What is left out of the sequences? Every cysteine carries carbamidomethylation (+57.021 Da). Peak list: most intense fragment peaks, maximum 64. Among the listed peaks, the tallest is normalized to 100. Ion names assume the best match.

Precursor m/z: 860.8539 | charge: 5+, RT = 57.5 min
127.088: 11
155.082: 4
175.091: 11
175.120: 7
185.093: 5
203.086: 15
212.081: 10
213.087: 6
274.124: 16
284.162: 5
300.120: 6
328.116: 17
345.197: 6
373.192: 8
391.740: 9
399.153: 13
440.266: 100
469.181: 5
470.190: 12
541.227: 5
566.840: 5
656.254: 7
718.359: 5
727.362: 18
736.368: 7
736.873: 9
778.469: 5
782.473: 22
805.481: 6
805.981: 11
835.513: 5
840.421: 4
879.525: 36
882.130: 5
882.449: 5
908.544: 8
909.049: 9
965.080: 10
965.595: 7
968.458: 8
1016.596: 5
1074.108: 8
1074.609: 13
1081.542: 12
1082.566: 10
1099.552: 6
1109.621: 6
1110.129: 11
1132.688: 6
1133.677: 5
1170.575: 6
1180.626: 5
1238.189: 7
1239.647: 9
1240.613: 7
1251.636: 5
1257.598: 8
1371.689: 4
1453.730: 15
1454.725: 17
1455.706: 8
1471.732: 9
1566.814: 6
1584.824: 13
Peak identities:
m/z 175.120: y1 +R
m/z 782.473: y6
m/z 391.740: y6(2+)
m/z 879.525: y7 +P
m/z 440.266: y7(2+)
m/z 566.840: y10(2+) +PGV
m/z 778.469: y14(2+)
m/z 908.544: y16(2+) +FL
m/z 965.080: y17(2+) +L
m/z 328.116: PDD internal
m/z 399.153: PDDA internal
m/z 470.190: PDDAA internal
m/z 541.227: PDDAAA internal
m/z 909.049: y16(2+) iso1
Peptide: [Carbamyl]-MAVLTDHPYASLTLPDDAAADCLFLRPGLPGVPPFLLHR
ID confidence: weak, 60%
Other candidates: anything else [weak, 40%]

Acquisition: Organism of origin: Homo sapiens. MS2 fragmentation method: HCD.